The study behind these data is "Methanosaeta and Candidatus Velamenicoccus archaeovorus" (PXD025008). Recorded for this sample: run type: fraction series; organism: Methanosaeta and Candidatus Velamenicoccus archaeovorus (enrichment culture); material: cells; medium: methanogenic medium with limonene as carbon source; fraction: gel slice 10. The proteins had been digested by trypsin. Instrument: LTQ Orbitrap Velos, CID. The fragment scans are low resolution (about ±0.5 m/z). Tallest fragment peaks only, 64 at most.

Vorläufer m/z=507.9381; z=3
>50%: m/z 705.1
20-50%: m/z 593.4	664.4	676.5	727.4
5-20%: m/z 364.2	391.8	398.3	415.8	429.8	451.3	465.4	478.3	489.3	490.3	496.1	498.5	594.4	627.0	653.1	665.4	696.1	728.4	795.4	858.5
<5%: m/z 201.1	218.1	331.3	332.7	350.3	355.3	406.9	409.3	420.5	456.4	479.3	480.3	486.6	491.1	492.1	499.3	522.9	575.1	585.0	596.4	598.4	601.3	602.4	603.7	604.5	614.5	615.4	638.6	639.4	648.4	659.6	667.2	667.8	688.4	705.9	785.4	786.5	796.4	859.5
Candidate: IGVKAEEMADFLAK (99%)
Modifications: none | Backbone bonds with an ion: 11 of 13 | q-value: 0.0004 | Neutral mass: 1520.792 Da
What each peak is: y2-NH3 = 201.1 | y2 = 218.1 | y3 = 331.3 | b7²⁺ = 364.2 | b4 or y7²⁺ = 398.3 | b8²⁺ = 429.8 | b9²⁺ = 465.4 | y4 = 478.3 | y4 isotope = 479.3 | b10²⁺ = 522.9 | y5 = 593.4 | y5 isotope = 594.4 | b11²⁺ = 596.4 | b6 = 598.4 | y11²⁺ = 627.0 | y6 = 664.4 | y6 isotope = 665.4 | y12²⁺ = 676.5 | b13²⁺ = 688.4 | y13-H2O²⁺ = 696.1 | y13²⁺ = 705.1 | b7 = 727.4 | b7 isotope = 728.4 | y7 = 795.4 | y7 isotope = 796.4 | b8 = 858.5 | b8 isotope = 859.5